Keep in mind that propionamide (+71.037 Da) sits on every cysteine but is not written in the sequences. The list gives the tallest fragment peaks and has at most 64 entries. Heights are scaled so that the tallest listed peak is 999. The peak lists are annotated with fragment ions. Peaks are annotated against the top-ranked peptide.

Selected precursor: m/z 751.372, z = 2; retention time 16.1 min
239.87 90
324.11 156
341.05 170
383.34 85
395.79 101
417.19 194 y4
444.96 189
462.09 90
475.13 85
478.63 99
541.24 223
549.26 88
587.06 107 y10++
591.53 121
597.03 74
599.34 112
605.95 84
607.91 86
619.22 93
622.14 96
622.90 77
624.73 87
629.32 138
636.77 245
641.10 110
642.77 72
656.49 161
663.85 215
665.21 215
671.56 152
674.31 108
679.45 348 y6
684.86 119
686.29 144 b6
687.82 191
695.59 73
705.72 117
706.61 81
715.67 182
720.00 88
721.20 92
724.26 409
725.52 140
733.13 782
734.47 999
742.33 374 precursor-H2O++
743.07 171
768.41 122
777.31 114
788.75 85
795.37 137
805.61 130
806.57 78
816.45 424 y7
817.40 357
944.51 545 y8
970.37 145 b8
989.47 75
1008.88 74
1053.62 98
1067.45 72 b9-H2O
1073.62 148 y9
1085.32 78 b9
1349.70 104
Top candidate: ISEVEKHFDGQGR (99%)
Modifications: none | Formula: C64H100N20O22 | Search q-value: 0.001 | From protein: Phosphoglucosamine mutase (glmM, A0A4P9C6U3) | Residues: 392-404 | Species: Eubacterium maltosivorans | Order not fixed by the main ion series: I1-E3, G10-R13

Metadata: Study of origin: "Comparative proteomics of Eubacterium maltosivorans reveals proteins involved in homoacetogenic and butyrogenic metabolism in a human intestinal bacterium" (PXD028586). Sample source (organism): Eubacterium maltosivorans. Sample details: material: cells; time: late exponential phase. Protease used: trypsin. The peptide ions were fragmented by CID; the mass spectrometer was LTQ Orbitrap. Fragment m/z values are accurate only to about 0.5.